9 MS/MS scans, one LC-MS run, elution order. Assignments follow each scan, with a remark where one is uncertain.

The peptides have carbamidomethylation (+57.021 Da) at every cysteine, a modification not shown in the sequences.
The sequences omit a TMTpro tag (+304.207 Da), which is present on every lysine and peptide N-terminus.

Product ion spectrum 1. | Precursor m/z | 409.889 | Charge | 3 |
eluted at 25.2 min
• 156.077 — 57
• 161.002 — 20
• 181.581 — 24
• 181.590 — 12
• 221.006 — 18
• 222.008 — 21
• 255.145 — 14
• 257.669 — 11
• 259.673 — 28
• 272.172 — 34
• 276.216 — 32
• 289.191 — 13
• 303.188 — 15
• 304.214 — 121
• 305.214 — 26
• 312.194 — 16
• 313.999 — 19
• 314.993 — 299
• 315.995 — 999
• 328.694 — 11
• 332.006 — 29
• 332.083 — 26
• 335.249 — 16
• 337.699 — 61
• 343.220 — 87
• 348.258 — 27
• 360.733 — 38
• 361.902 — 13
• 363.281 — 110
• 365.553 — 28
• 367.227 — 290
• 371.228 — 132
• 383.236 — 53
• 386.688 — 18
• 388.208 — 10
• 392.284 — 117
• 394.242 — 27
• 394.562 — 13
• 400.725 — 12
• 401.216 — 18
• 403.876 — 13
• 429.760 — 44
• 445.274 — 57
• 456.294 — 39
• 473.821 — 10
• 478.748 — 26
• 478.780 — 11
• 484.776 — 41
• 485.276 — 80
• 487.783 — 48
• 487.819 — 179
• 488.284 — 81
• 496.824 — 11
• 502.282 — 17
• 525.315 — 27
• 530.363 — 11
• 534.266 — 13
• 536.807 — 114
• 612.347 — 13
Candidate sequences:
- GRSS(ph)LAPR | 80%
- GRS(ph)SLAPR | 10%
The peaks do not settle the modification site.
Source protein: Heterochromatin protein 1 (PF3D7_1220900, Q8I5K4)
Precursor neutral mass: 1226.645 Da
Peak annotations (best match): 255.145: y2-NH3, 259.673: b2²⁺, 272.172: y2, 303.188: b3²⁺, 305.214: whole tag, 337.699: b4-H3PO4²⁺, 386.688: b4²⁺, 394.242: b5-H3PO4²⁺, 429.760: b6-H3PO4²⁺, 456.294: y4, 478.748: b6²⁺, 525.315: y5-H3PO4, 612.347: y6-H3PO4

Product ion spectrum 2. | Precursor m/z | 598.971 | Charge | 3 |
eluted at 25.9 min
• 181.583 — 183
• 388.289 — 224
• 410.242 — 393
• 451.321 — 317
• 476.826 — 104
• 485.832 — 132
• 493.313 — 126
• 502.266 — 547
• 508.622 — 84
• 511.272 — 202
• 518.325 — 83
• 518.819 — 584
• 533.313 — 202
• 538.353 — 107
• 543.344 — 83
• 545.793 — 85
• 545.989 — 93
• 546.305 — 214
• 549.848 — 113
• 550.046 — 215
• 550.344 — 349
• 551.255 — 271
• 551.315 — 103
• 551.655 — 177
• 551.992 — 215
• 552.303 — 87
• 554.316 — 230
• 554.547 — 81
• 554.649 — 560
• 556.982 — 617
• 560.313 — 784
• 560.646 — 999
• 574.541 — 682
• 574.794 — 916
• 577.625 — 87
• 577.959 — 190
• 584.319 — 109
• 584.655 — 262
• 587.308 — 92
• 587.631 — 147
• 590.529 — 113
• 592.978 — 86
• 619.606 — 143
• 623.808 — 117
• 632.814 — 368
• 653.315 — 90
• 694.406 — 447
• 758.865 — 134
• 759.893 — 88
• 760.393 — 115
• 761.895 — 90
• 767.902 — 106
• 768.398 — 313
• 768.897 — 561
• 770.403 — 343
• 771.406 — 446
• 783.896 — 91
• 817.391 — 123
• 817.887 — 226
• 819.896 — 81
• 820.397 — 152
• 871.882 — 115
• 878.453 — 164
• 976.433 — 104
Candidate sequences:
- RSRDS(ph)DNEK | 90%
Formula: C57[13C]14H122N19[15N]4O28P
Cleavages seen: 3 of 8
Source protein: E3 ubiquitin-protein ligase, putative (PF3D7_1004300, Q8IJZ4)
Precursor neutral mass: 1793.891 Da
Peak annotations: 410.242: b4²⁺, 451.321: y1, 502.266: b6-H3PO4²⁺, 551.255: b6²⁺, 623.808: b8-H3PO4²⁺, 694.406: y3, 878.453: y5-H3PO4, 976.433: y5

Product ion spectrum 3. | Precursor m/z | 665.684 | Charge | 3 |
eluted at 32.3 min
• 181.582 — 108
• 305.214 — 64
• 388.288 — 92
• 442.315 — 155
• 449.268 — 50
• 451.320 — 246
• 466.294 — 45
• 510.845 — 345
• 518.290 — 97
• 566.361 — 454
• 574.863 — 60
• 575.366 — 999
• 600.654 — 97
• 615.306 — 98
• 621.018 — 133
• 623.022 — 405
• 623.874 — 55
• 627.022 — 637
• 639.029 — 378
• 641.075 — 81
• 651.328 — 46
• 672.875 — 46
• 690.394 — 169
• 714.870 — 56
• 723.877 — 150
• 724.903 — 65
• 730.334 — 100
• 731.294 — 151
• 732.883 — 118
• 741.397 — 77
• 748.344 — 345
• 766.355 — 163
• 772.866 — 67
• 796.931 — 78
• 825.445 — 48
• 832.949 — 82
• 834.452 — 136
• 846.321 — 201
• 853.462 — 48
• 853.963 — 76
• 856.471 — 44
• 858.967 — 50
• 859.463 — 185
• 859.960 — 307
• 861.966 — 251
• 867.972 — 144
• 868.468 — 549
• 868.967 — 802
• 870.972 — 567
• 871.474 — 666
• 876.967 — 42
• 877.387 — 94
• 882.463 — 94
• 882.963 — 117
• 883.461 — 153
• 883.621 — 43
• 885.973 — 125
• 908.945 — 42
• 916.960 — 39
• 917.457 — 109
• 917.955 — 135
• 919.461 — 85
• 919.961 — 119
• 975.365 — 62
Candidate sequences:
- GSS(ph)DDEHKK | 99%
Formula: C63[13C]21H139N16[15N]6O30P
Cleavages seen: 7 of 8
Source protein: NLI interacting factor-like phosphatase, putative (PF3D7_0515900, Q8I3U9)
Precursor neutral mass: 1994.030 Da
Peak annotations: 305.214: whole tag, 442.315: y2²⁺, 449.268: b2, 451.320: y1, 510.845: y3²⁺, 518.290: b3-H3PO4, 566.361: y4-H2O²⁺, 575.366: y4²⁺, 623.874: y5-H2O²⁺, 690.394: y6²⁺, 723.877: b8-H3PO4²⁺, 724.903: y7-H3PO4²⁺, 731.294: b4, 748.344: b5-H3PO4, 772.866: b8²⁺, 846.321: b5, 877.387: b6-H3PO4, 883.621: y2, 975.365: b6

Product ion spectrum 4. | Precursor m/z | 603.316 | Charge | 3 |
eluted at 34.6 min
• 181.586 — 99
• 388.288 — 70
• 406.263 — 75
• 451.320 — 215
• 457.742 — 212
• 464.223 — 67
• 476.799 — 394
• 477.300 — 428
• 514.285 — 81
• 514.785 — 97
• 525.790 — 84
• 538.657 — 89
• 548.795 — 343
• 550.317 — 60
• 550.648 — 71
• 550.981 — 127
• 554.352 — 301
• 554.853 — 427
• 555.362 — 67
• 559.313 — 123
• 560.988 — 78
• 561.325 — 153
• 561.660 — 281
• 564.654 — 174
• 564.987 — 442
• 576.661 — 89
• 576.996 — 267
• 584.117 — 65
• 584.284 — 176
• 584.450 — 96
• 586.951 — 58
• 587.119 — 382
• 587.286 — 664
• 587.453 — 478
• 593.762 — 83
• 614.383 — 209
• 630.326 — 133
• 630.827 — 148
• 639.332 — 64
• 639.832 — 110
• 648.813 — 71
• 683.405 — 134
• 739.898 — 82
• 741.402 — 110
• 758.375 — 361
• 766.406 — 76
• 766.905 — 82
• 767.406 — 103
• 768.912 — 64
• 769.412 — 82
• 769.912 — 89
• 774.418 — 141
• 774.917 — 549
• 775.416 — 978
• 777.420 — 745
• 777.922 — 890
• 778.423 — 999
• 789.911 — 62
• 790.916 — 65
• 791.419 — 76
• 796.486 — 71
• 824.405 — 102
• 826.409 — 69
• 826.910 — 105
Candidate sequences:
- NSHDRLS(ph)YK | 99%
Formula: C63[13C]14H125N18[15N]4O25P
Cleavages seen: 5 of 8
Source protein: RNA-binding protein, putative (PF3D7_1110400, Q8IIQ7)
Precursor neutral mass: 1806.926 Da
Peak annotations: 451.320: y1, 457.742: b5²⁺, 476.799: y5-H3PO4²⁺, 477.300: y5-H3PO4²⁺ M+1, 514.285: b6²⁺, 514.785: b6²⁺ M+1, 525.790: y5²⁺, 548.795: b7-H3PO4²⁺, 614.383: y2, 630.326: b8-H3PO4²⁺, 630.827: b8-H3PO4²⁺ M+1, 683.405: y3-H3PO4, 758.375: b4, 796.486: y4-H3PO4

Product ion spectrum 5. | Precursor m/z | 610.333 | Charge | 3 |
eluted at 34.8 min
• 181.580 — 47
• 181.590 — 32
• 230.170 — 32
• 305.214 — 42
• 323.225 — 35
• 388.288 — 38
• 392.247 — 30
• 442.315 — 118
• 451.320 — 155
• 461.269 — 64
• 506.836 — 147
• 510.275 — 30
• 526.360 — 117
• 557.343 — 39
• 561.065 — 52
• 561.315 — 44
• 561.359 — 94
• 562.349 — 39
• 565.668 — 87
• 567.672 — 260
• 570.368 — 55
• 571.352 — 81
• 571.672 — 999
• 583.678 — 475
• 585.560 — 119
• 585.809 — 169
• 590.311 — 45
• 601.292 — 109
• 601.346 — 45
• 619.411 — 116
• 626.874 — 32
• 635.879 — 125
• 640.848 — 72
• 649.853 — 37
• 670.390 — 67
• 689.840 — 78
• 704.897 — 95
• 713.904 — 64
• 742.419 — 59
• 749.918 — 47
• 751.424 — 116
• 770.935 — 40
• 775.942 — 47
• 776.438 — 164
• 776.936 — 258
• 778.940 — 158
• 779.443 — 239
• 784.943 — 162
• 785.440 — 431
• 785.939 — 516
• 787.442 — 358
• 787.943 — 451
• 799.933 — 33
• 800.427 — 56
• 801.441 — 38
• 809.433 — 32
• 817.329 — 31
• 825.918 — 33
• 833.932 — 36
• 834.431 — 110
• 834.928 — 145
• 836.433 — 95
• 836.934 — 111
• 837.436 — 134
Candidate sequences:
- SS(ph)EEEKK | 90%
Formula: C57[13C]21H133N12[15N]6O28P
Cleavages seen: 6 of 6
Source protein: Zinc finger protein, putative (PF3D7_0615600, C6KSZ7)
Precursor neutral mass: 1827.977 Da
Peak annotations: 305.214: whole tag, 392.247: b1, 442.315: y2²⁺, 451.320: y1, 461.269: b2-H3PO4, 506.836: y3²⁺, 562.349: y4-H2O²⁺, 571.352: y4²⁺, 590.311: b3-H3PO4, 626.874: y5-H2O²⁺, 635.879: y5²⁺, 640.848: b6-H3PO4²⁺, 670.390: y6-H3PO4²⁺, 689.840: b6²⁺, 817.329: b4

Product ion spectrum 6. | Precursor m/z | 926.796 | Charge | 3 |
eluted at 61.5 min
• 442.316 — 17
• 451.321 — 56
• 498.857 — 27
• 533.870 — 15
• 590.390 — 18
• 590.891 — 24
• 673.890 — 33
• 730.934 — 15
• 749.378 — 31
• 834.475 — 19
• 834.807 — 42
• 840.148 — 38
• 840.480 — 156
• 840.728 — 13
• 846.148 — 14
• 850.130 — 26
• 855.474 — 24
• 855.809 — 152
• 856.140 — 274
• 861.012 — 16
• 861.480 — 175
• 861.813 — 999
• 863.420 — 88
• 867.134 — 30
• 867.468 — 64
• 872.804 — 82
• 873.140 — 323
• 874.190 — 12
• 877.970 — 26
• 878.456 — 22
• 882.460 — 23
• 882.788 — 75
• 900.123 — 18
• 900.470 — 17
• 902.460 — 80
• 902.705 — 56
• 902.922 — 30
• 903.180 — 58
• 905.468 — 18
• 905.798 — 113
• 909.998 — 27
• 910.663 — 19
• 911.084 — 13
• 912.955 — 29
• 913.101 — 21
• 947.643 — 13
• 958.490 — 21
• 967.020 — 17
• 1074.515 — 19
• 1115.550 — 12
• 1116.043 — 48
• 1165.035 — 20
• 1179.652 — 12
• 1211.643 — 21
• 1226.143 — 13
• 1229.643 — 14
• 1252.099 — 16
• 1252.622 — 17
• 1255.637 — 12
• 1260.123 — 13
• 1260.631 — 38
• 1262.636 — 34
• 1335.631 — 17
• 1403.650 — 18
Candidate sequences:
- SNNENPNM(ox)LS(ph)NS(ph)LKK | 90%
Formula: C92[13C]21H193N25[15N]6O42P2S
Cleavages seen: 6 of 14
Source protein: CCAAT-box DNA binding protein subunit B (PF3D7_0618000, C6KT20)
Precursor neutral mass: 2777.366 Da
Peak annotations: 442.316: y2²⁺, 451.321: y1, 498.857: y3²⁺, 590.390: y5-H3PO4²⁺, 590.891: y5-H3PO4²⁺ M+1, 673.890: y6-H3PO4²⁺, 749.378: b4, 863.420: b5, 905.468: precursor-CH4SO³⁺, 958.490: y10²⁺, 1074.515: b7, 1115.550: b14-H3PO4²⁺, 1403.650: b10-H3PO4

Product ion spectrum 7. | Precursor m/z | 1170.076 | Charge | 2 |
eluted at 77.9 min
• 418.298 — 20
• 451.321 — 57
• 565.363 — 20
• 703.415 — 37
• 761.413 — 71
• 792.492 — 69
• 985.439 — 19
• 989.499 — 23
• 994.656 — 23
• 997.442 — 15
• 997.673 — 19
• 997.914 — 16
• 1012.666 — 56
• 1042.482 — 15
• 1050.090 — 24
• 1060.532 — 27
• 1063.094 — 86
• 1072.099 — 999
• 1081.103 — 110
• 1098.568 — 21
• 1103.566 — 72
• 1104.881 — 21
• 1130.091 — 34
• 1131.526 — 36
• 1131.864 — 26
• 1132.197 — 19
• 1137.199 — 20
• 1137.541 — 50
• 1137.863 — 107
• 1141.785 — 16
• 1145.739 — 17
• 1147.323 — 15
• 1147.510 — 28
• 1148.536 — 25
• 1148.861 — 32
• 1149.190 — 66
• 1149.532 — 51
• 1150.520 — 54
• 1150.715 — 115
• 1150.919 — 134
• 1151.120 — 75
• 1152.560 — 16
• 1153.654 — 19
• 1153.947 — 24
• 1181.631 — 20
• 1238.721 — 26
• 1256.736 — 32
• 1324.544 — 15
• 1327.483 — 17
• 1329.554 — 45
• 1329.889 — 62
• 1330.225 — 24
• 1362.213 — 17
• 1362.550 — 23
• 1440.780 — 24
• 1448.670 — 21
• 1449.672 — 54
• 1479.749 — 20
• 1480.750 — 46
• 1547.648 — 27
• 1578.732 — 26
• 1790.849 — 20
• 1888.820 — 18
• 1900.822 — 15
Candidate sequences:
- IMAT(ph)S(ph)DEDEKK | 90%
Formula: C75[13C]21H164N16[15N]6O37P2S
Cleavages seen: 4 of 10
Source protein: GPN-loop GTPase 2 (PF3D7_0917700, Q8I2X6)
Precursor neutral mass: 2338.137 Da
Peak annotations: 418.298: b1, 451.321: y1, 703.415: b4-H3PO4, 985.439: b6-H3PO4, 994.656: y3-H2O, 1012.666: y3, 1238.721: y5-H2O, 1256.736: y5, 1327.483: b8, 1440.780: y7-H3PO4, 1790.849: b10-H3PO4, 1888.820: b10

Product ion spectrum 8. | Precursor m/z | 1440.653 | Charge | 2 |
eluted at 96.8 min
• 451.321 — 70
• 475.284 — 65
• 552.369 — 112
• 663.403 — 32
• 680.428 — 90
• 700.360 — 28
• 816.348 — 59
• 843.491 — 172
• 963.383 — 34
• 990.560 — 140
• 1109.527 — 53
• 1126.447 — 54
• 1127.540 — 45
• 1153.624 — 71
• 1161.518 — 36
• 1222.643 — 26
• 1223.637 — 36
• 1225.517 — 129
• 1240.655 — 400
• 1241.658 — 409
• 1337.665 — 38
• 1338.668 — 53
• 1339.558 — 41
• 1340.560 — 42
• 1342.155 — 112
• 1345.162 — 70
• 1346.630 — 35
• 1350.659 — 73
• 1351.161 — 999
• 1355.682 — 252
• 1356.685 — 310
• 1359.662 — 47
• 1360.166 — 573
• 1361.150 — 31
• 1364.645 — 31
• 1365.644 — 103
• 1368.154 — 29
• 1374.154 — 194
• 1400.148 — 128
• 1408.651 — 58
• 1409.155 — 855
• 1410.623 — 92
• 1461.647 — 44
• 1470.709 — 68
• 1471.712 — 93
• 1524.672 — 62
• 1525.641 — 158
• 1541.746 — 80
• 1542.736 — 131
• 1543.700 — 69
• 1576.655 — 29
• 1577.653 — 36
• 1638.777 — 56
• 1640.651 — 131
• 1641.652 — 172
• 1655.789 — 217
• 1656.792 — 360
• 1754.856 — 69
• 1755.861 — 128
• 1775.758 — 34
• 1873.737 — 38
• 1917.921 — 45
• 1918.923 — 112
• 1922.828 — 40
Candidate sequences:
- ST(ph)NEM(ox)YVNADDSYFYQTK | 55%
- S(ph)TNEM(ox)YVNADDSYFYQTK | 45%
The peaks do not settle the modification site.
Source protein: Protein CINCH (PF3D7_0407800, Q9U0K8)
Precursor neutral mass: 2879.291 Da
Peak annotations (best match): 451.321: y1, 475.284: b2-H3PO4, 552.369: y2, 663.403: y3-NH3, 680.428: y3, 816.348: b4, 843.491: y4, 963.383: b5, 990.560: y5, 1126.447: b6, 1127.540: b7-H3PO4, 1153.624: y6, 1161.518: b7-CH4SO, 1222.643: y7-H2O, 1223.637: y7-NH3, 1225.517: b7, 1240.655: y7, 1241.658: y7 M+1, 1337.665: y8-H2O, 1338.668: y8-NH3, 1339.558: b8, 1340.560: b8 M+1, 1355.682: y8, 1356.685: y8 M+1, 1408.651: precursor-CH4SO²⁺, 1470.709: y9, 1471.712: y9 M+1, 1541.746: y10, 1576.655: b11-CH4SO, 1577.653: b11-CH4SO M+1, 1638.777: y11-NH3, 1640.651: b11, 1641.652: b11 M+1, 1655.789: y11, 1656.792: y11 M+1, 1754.856: y12, 1755.861: y12 M+1, 1917.921: y13

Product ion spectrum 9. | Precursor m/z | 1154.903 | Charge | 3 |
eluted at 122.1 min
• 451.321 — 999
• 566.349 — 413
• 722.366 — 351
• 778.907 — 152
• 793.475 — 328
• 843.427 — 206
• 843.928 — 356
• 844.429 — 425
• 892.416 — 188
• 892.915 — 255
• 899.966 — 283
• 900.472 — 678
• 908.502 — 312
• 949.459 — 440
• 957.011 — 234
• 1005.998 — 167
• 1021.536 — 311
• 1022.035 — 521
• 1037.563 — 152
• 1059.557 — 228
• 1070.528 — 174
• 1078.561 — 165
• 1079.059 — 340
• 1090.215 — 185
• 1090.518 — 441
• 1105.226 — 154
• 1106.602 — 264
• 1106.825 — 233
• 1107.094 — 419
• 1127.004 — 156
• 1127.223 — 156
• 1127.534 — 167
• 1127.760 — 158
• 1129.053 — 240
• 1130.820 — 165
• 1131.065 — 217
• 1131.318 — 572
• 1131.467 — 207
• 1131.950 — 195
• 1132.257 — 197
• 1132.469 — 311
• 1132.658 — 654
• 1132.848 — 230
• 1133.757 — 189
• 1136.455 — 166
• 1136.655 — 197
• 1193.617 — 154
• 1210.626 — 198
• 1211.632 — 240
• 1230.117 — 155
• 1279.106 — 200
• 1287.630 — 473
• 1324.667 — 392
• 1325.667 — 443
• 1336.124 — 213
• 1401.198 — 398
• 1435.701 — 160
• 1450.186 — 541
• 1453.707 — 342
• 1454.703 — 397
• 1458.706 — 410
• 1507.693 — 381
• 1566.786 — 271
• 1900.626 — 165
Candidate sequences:
- VQNHFESLS(ph)DLELLENSSQDNLDK | 60%
- VQNHFES(ph)LSDLELLENSSQDNLDK | 40%
The peaks do not settle the modification site.
Source protein: Glutamate-rich protein GLURP (PF3D7_1035300, Q8IJ56)
Precursor neutral mass: 3461.687 Da
Peak annotations (best match): 451.321: y1, 566.349: y2, 722.366: b10-H3PO4²⁺, 778.907: b11-H3PO4²⁺, 793.475: y4, 843.427: b12-H3PO4²⁺, 843.928: b12-H3PO4²⁺ M+1, 844.429: b12-H3PO4²⁺ M+2, 892.416: b12²⁺, 892.915: b12²⁺ M+1, 899.966: b13-H3PO4²⁺, 908.502: y5, 1059.557: b6, 1210.626: y8, 1211.632: y8 M+1, 1324.667: y9, 1325.667: y9 M+1, 1435.701: y10-H2O, 1453.707: y10, 1454.703: y10 M+1, 1566.786: y11

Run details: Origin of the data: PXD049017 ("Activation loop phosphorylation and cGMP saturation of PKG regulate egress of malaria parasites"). Source species: Plasmodium falciparum 3D7. The study examines how stimulation loop phosphorylation (T695) and cGMP binding regulate the Plasmodium falciparum cGMP-dependent protein kinase PKG during egress. Schizonts from a PKG-GFP control line and rapamycin-treated T695A and T695E mutant lines were synchronised with compound 2, released for 15 minutes, and profiled by TMTpro 18-plex phosphoproteomics. All conditions are mixed in each run. Experimental condition: strain: 3D7; material: schizonts; treatment: compound 2 for 2 h then washout for 15 min; extract: phosphopeptides (SMOAC TiO2 and Fe-NTA), high pH reversed-phase fraction; tmt mix: PKG-GFP control, pkg T695A and pkg T695E lines (rapamycin treated), 3 biological x 2 technical replicates; fraction: 4. The sample was digested using trypsin. Instrument = Orbitrap Eclipse; fragmentation = CID.